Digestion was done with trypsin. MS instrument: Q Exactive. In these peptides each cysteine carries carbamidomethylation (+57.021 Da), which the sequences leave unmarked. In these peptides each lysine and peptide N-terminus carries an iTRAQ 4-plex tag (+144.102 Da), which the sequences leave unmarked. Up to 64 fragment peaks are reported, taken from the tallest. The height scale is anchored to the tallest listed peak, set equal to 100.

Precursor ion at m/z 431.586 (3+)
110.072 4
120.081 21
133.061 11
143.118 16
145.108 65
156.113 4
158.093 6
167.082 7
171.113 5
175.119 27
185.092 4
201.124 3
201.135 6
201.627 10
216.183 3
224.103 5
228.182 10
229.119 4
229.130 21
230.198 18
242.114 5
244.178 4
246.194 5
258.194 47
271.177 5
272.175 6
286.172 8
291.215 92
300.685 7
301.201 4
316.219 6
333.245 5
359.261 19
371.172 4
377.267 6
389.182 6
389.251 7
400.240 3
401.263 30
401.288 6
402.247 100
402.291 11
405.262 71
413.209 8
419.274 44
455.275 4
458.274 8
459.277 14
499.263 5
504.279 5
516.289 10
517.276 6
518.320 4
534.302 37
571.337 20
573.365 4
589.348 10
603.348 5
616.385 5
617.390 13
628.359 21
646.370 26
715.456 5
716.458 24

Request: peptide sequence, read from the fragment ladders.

Precursor record: m/z 431.586 | charge 3+ | neutral mass 1291.736 Da.

y series | from C-terminus | start H2O + H+ (19.018):
y1 291.215: +272.197 = K(+144.10)
y2 419.274: +128.059 = Q
y3 534.302: +115.028 = D
Interval from the last y ion to the full peptide (MH+): 758.44 = a gap that this step does not resolve

b ions in order from the N-terminus, measured from a proton (1.007):
b1 258.194: +257.187 = L/I with the terminal +144.10
b2 405.262: +147.068 = F
b4 589.348: +184.086 = a gap (could be P + S, in either order)
b5 646.370: +57.022 = G

Joining the ladders at b 646.370 and y 534.302: 113.08 = L/I

Sequence with mass gaps: LF[gap 184.086]GLDQK. L = Leu or Ile.

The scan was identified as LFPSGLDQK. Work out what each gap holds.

- PS: calculated 184.085, observed 184.086
Whole peptide: calculated 1291.738 Da, measured 1291.736.

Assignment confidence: 0.99
Matched peaks:
120.081  Imm-F
143.118  internal GL-28
145.108  whole tag
167.082  internal PS-18
171.113  internal GL
185.092  internal PS
201.124  internal LD-28
201.627  y2-17^2+
224.103  internal PSG-18
229.119  internal LD
230.198  a1
242.114  internal PSG
258.194  b1
291.215  y1
377.267  a2
389.182  internal FPSG
401.263  y2-18
402.247  y2-17
405.262  b2
419.274  y2
516.289  y3-18
517.276  y3-17
534.302  y3
571.337  b4-18
589.348  b4
628.359  b5-18
646.370  b5